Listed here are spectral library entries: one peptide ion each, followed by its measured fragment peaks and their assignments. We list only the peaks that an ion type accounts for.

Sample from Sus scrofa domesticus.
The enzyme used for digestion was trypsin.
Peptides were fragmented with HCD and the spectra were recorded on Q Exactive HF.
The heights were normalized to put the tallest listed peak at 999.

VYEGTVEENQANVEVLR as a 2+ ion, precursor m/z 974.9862
136.08=246 [imm. Y]
169.06=22 [internal EG-H2O]
173.13=24 [internal TV-CO]
175.12=166 [y1+]
183.11=35 [internal TV-H2O]
187.07=20 [internal EG]
201.12=40 [internal TV]
229.12=53 [internal VE]
235.14=458 [a2+]
240.13=85 [internal GTV-H2O]
243.11=30 [internal NQ]
258.15=20 [internal GTV]
259.09=20 [internal EE]
263.14=240 [b2+]
265.12=45 [internal YE-CO]
270.11=126 [internal EGT-H2O]
271.18=22 [y2-NH3+]
288.12=64 [internal EGT]
288.20=142 [y2+]
293.11=150 [internal YE]
350.14=86 [internal YEG]
358.16=21 [internal VEE]
387.27=175 [y3+]
392.18=70 [b3+]
449.20=25 [b4+]
451.18=43 [internal YEGT]
516.31=282 [y4+]
522.26=55 [a5+]
532.24=192 [b5-H2O+]
550.25=55 [b5+]
615.38=124 [y5+]
621.33=26 [a6+]
631.31=116 [b6-H2O+]
649.32=37 [b6+]
712.40=28 [y6-NH3+]
729.43=237 [y6+]
760.35=33 [b7-H2O+]
778.37=20 [b7+]
800.46=362 [y7+]
911.50=45 [y8-NH3+]
928.52=195 [y8+]
1025.54=48 [y9-NH3+]
1042.57=528 [y9+]
1153.60=62 [y10-H2O+]
1154.59=95 [y10-NH3+]
1171.61=563 [y10+]
1282.65=97 [y11-H2O+]
1283.64=139 [y11-NH3+]
1300.65=999 [y11+]
1382.69=38 [y12-NH3+]
1399.72=351 [y12+]
1483.75=24 [y13-NH3+]
1500.77=137 [y13+]
1557.79=233 [y14+]
1668.83=46 [y15-H2O+]
1669.81=71 [y15-NH3+]
1686.84=122 [y15+]
Confidence in the match: 99%

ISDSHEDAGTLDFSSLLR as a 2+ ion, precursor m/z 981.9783
158.09=32 [y1-NH3+]
173.13=39 [a2+]
175.12=351 [y1+]
197.10=62 [internal SH-CO]
201.12=84 [b2+]
207.09=48 [internal SH-H2O]
225.10=258 [internal SH]
239.11=43 [internal HE-CO]
249.10=46 [internal HE-H2O]
267.11=147 [internal HE]
271.18=57 [y2-NH3+]
288.20=113 [y2+]
298.14=43 [b3-H2O+]
316.15=43 [b3+]
340.12=47 [internal DSH]
354.14=113 [internal SHE]
364.12=47 [internal HED-H2O]
382.14=106 [internal HED]
401.29=60 [y3+]
403.18=31 [b4+]
427.16=129 [internal SDSH]
453.17=48 [internal HEDA]
469.17=170 [internal DSHE]
488.32=125 [y4+]
512.25=564 [a5+]
522.23=220 [b5-H2O+]
540.24=395 [b5+]
575.35=206 [y5+]
641.29=134 [a6+]
651.27=83 [b6-H2O+]
669.28=446 [b6+]
705.40=36 [y6-NH3+]
722.42=961 [y6+]
766.29=74 [b7-H2O+]
771.88=40 [y14-H2O++]
772.38=72 [y14-H2O++ M+1]
780.89=410 [y14++]
784.31=424 [b7+]
815.40=74 [y15-H2O++]
824.40=245 [y15++]
837.46=347 [y7+]
855.35=280 [b8+]
872.91=33 [y16-H2O++]
873.41=61 [y16-NH3++]
881.92=134 [y16++]
912.37=88 [b9+]
916.43=67 [y17-H2O++]
916.93=97 [y17-NH3++]
925.43=185 [y17++]
925.93=246 [y17++ M+1]
950.53=312 [y8+]
972.97=322 [parent-H2O++]
995.41=93 [b10-H2O+]
1013.42=79 [b10+]
1051.58=254 [y9+]
1090.60=50 [y10-H2O+]
1108.60=888 [y10+]
1126.50=50 [b11+]
1161.63=52 [y11-H2O+]
1179.64=774 [y11+]
1223.51=36 [b12-H2O+]
1241.53=136 [b12+]
1276.66=77 [y12-H2O+]
1294.67=999 [y12+]
1405.70=133 [y13-H2O+]
1423.71=844 [y13+]
1560.77=101 [y14+]
1647.81=34 [y15+]
1788.82=33 [b17+]
Confidence in the match: 99%

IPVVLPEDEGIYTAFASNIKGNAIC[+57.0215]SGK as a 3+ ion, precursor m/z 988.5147
211.14=294 [b2+]
296.20=915 [internal PVV]
310.21=385 [b3+]
342.13=224 [internal PED]
381.29=370 [a4+]
409.28=999 [b4+]
451.20=347 [y4+]
471.17=143 [internal PEDE]
494.37=182 [a5+]
522.37=250 [b5+]
528.19=143 [internal PEDEG]
564.28=146 [y5+]
641.28=170 [internal PEDEGI]
806.38=372 [y8+]
934.48=279 [y9+]
1049.56=116 [b10+]
1161.61=110 [y11+]
1162.63=210 [b11+]
1212.57=105 [y23-H2O++]
1221.59=805 [y23++]
1248.64=280 [y12+]
1278.14=165 [y24++]
1319.67=296 [y13+]
1371.69=111 [b26-H2O++]
1466.75=242 [y14+]
1537.77=200 [y15+]
1638.83=243 [y16+]
1801.89=228 [y17+]
Confidence in the match: 99%

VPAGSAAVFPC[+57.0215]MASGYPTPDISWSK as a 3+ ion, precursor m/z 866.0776
197.13=291 [b2+]
234.14=88 [y2+]
313.15=58 [internal PAGS]
326.17=87 [internal PDI]
344.20=63 [internal VFP]
384.19=54 [internal PAGSA]
389.13=104 [internal PC[+57.0215]M]
411.19=63 [internal PTPD]
413.20=55 [internal PDIS]
416.71=87 [y7++]
455.22=172 [internal PAGSAA]
460.16=98 [internal PC[+57.0215]MA]
507.26=245 [y4+]
515.77=71 [y9++]
526.30=65 [a7+]
536.29=57 [b7-H2O+]
554.29=317 [b7+]
620.34=168 [y5+]
653.36=395 [b8+]
800.43=676 [b9+]
832.42=610 [y7+]
933.47=100 [y8+]
963.44=85 [y17-H2O++]
1030.52=999 [y9+]
1057.51=287 [b11+]
1250.60=85 [y11+]
1251.60=98 [y11+ M+1]
1337.64=116 [y12+]
Confidence in the match: 99%

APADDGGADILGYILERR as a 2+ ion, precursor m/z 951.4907
136.08=44 [imm. Y]
141.10=66 [a2+]
169.10=90 [b2+]
175.12=260 [y1+]
212.14=30 [a3+]
240.13=36 [b3+]
284.12=75 [internal PAD]
301.12=100 [internal DGGA]
331.22=140 [y2+]
355.16=50 [b4+]
399.15=66 [internal PADD]
470.19=52 [b5+]
556.32=41 [y4-NH3+]
566.85=242 [y9++]
584.23=29 [b7+]
669.41=39 [y5-NH3+]
688.38=59 [y12++]
708.39=29 [y13-NH3++]
716.90=999 [y13++]
752.29=32 [b9-H2O+]
765.91=36 [y14-NH3++]
770.29=188 [b9+]
774.41=550 [y14++]
831.93=75 [y15++]
832.43=90 [y15++ M+1]
867.45=87 [y16++]
889.49=120 [y7-NH3+]
906.52=47 [y7+]
907.47=34 [y17-NH3++]
915.97=55 [y17++]
916.47=89 [y17++ M+1]
942.49=221 [parent-H2O++]
942.98=283 [parent-NH3++]
1002.57=73 [y8-NH3+]
1019.60=38 [y8+]
1115.65=58 [y9-NH3+]
1132.69=171 [y9+]
1230.69=54 [y10-NH3+]
1247.70=29 [y10+]
1415.76=32 [y13-NH3+]
1645.81=35 [y15-NH3+]
1727.86=43 [b17+]
Confidence in the match: 99%

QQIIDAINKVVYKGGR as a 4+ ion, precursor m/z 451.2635
136.08=210 [imm. Y]
157.13=140 [internal AI-CO]
158.09=50 [y1-NH3+]
159.08=91 [internal DA-CO]
175.12=123 [y1+]
185.13=36 [internal AI]
187.07=77 [internal DA]
199.18=225 [internal II-CO]
200.62=39 [y4-NH3++]
201.12=69 [internal ID-CO]
209.13=37 [y4++]
227.17=52 [internal II]
228.13=56 [internal IN]
229.12=148 [internal ID]
232.14=46 [y2+]
239.11=338 [b2-H2O+]
240.10=326 [b2-NH3+]
243.15=269 [internal NK]
257.12=78 [b2+]
272.13=45 [y3-NH3+]
289.16=689 [y3+]
290.66=77 [y5++]
292.17=76 [internal YK]
300.16=148 [internal IDA]
342.21=176 [a3+]
352.20=251 [b3-H2O+]
353.18=135 [b3-NH3+]
356.23=36 [internal INK]
389.73=60 [y7++]
400.23=40 [y4-NH3+]
402.24=78 [y11+++]
414.20=33 [internal DAIN]
417.26=367 [y4+]
440.59=124 [y12+++]
440.92=137 [y12+++ M+1]
441.29=71 [internal NKVV]
446.76=34 [parent-H2O++++]
447.01=44 [parent-H2O++++ M+1]
453.78=146 [y8++]
455.30=49 [internal INKV]
465.28=135 [b4-H2O+]
478.28=59 [y13+++]
478.61=97 [y13+++ M+1]
502.29=97 [y9-NH3++]
510.80=424 [y9++]
553.32=69 [b10-H2O++]
563.29=85 [y5-NH3+]
567.34=179 [y10++]
580.32=999 [y5+]
594.35=42 [y11-NH3++]
602.86=180 [y11++]
651.35=259 [b6-H2O+]
651.87=118 [y12-NH3++]
660.38=378 [y12++]
660.88=397 [y12++ M+1]
679.39=959 [y6+]
716.92=83 [y13++]
717.42=110 [y13++ M+1]
761.44=44 [y7-NH3+]
764.43=57 [b7-H2O+]
778.46=748 [y7+]
878.48=47 [b8-H2O+]
906.55=118 [y8+]
1020.60=165 [y9+]
Confidence in the match: 99%